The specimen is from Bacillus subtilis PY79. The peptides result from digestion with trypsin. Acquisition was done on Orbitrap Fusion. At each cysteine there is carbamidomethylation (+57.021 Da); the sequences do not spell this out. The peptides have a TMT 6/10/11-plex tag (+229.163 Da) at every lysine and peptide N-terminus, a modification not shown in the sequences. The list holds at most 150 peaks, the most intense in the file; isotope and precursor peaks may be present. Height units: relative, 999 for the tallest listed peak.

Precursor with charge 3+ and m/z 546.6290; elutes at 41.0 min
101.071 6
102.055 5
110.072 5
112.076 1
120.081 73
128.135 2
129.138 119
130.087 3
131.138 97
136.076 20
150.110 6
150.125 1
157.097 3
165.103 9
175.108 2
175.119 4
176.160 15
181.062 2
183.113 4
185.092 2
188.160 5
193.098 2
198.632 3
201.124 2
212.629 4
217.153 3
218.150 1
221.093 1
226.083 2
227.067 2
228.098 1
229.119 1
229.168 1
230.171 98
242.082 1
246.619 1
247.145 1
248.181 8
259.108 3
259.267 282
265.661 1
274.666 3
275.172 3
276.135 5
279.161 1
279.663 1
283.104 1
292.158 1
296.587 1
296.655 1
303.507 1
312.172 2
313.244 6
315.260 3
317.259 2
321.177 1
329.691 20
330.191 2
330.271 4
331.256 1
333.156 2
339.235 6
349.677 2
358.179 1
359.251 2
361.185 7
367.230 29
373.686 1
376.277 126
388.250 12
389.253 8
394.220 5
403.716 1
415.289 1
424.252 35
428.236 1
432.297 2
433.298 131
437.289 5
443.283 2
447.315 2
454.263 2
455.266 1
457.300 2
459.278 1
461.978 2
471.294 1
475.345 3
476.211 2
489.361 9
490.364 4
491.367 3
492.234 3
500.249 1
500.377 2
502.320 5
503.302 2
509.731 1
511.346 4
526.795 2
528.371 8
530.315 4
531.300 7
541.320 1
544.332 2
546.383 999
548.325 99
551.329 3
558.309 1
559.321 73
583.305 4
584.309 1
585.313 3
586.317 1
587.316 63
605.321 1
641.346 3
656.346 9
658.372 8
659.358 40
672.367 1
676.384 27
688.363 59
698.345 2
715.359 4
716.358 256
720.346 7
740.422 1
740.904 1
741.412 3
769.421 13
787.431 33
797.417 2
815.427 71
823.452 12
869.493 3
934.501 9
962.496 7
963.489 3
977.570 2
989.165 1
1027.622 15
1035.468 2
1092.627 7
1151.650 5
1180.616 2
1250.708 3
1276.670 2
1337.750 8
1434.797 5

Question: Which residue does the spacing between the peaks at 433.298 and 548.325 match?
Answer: Here the gap is 115.027, a match for asparagine (N) with deamidation with its residue mass of 115.027.

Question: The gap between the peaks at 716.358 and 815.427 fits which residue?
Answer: The distance between the peaks is 99.069, which fits the residue mass of valine (V), 99.068.

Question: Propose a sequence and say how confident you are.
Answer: HGYEVFQN(deam)GK
P(correct): 0.99
Alternative assignments: none

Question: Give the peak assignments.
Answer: 101.07: immonium Q, 102.06: immonium E, 110.07: immonium H, 120.08: immonium F, 128.14: reporter ion, 129.14: reporter ion, 131.14: reporter ion, 136.08: immonium Y, 193.10: int(GY-CO), 201.12: int(EV-CO), 212.63: b2++, 217.15: y2++, 221.09: int(GY), 229.12: int(EV), 230.17: tag ion, 247.15: int(VF), 274.67: y3++, 276.14: int(FQ), 339.24: a1+, 349.68: b4-H2O++, 359.25: y1-NH3+, 367.23: b1+, 376.28: y1+, 403.72: y5-NH3++, 415.29: y2-H2O+, 424.25: b2+, 433.30: y2+, 530.32: y3-H2O+, 531.30: y3-NH3+, 548.33: y3+, 559.32: a3+, 587.32: b3+, 658.37: y4-H2O+, 659.36: y4-NH3+, 676.38: y4+, 688.36: a4+, 698.35: b4-H2O+, 716.36: b4+, 787.43: a5+, 797.42: b5-H2O+, 815.43: b5+, 823.45: y5+, 934.50: a6+, 962.50: b6+

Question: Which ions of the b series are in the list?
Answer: b1, b2, b3, b4, b5 and b6.

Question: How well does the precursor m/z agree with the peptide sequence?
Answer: The m/z should be 546.6278 in theory, so the error is +2.2 ppm.

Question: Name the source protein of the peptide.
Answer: Aminomethyltransferase (gcvT, P54378), residues 298 to 307.